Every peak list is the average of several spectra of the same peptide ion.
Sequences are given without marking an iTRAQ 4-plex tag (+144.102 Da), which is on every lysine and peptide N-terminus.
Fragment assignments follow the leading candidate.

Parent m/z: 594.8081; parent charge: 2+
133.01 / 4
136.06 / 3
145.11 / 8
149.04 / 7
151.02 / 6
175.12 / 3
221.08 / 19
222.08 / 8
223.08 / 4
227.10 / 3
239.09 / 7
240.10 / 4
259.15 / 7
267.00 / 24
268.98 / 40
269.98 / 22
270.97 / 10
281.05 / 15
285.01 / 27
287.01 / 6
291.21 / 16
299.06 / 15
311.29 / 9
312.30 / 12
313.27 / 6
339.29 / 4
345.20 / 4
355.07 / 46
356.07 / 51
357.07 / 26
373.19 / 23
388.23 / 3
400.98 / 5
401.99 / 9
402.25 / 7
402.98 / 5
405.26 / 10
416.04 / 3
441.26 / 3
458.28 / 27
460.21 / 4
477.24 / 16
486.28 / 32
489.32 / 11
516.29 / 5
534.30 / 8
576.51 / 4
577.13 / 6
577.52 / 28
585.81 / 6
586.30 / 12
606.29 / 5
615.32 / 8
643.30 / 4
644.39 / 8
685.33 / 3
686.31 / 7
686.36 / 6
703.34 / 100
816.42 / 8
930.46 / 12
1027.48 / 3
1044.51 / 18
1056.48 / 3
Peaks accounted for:
| m/z | ion |
|---|---|
| 175.12 | y1 +R |
| 477.24 | y4 +NST |
| 606.29 | y5 +E |
| 703.34 | y6 +P |
| 816.42 | y7 +I |
| 930.46 | y8 +N |
| 259.15 | b1 +N |
| 373.19 | b2 +N |
| 486.28 | b3 +I |
| 460.21 | y4-NH3 |
| 685.33 | y6-H2O |
| 686.31 | y6-NH3 |
| 345.20 | a2 |
| 458.28 | a3 |
| 585.81 | parent-H2O^2 |
| 586.30 | parent-NH3^2 |
| 145.11 | whole tag |
Interpretation: NNIPENSTR - secure
Modifications: only the fixed ones
Calculated monoisotopic mass: 1187.6016 Da
Explained intensity: 34%
Backbone bonds with an ion: 6 of 8

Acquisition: Taxon: Plasmodium falciparum. Fragmented by HCD.